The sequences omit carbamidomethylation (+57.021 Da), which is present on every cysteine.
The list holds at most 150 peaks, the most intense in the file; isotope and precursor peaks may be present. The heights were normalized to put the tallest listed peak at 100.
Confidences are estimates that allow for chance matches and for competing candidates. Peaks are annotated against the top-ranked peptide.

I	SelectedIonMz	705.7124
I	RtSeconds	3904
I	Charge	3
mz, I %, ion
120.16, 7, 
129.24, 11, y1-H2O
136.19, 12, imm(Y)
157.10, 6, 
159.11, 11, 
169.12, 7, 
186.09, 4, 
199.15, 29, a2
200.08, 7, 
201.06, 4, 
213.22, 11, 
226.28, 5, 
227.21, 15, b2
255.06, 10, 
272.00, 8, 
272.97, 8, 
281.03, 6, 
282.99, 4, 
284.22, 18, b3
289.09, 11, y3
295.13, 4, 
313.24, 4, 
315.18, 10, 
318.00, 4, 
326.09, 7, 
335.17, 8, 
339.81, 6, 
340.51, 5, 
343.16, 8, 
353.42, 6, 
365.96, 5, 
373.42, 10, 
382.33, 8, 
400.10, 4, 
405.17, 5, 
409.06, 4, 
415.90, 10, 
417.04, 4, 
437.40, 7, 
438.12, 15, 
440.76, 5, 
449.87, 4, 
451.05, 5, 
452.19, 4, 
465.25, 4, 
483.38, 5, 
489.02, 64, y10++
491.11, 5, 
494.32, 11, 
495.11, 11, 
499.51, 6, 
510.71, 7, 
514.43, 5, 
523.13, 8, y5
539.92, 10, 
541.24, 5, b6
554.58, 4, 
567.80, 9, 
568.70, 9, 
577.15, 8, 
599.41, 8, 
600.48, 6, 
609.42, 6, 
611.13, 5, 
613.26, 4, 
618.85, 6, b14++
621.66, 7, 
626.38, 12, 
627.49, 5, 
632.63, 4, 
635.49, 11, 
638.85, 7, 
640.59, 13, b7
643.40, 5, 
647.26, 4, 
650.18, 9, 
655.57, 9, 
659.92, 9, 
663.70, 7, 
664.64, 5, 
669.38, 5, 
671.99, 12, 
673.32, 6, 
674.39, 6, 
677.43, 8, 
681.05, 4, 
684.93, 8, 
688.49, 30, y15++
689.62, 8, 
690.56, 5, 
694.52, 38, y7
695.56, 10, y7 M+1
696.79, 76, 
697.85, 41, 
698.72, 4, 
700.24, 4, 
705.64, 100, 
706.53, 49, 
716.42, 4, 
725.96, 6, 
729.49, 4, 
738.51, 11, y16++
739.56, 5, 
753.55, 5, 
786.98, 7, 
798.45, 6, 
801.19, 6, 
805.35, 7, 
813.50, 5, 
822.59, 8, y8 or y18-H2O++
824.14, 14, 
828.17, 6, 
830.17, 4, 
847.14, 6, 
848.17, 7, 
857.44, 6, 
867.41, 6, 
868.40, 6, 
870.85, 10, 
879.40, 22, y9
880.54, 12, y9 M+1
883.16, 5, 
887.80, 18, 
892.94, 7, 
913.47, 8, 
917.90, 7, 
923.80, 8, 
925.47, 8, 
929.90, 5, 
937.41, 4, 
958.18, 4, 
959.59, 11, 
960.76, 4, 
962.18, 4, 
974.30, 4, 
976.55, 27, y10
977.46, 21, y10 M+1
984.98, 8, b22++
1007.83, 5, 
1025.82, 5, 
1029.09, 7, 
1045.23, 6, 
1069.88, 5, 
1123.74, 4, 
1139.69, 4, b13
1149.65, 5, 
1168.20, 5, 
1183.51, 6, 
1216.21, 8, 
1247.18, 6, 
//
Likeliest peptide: IIGIGSVVGATGNPGQGNYAAAK (99%)
Calculated monoisotopic mass: 2114.1120 Da
Precursor mass error: +1.6 ppm
Matched intensity: 26%
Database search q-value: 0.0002
Protein: 3-oxoacyl-[acyl-carrier-protein] reductase (fabG, A0A1P8QKX0)
Organism: Methylorubrum extorquens

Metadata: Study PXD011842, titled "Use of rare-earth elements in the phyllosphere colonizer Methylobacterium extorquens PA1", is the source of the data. Material from Methylorubrum extorquens PA1 was analysed. Experimental condition: strain: PA1; material: bacterial cells; setting: in planta (Arabidopsis thaliana phyllosphere). Digestion: trypsin. Instrument and fragmentation method: Orbitrap Fusion, HCD. Fragment masses are of low resolution, good to about 0.5 m/z.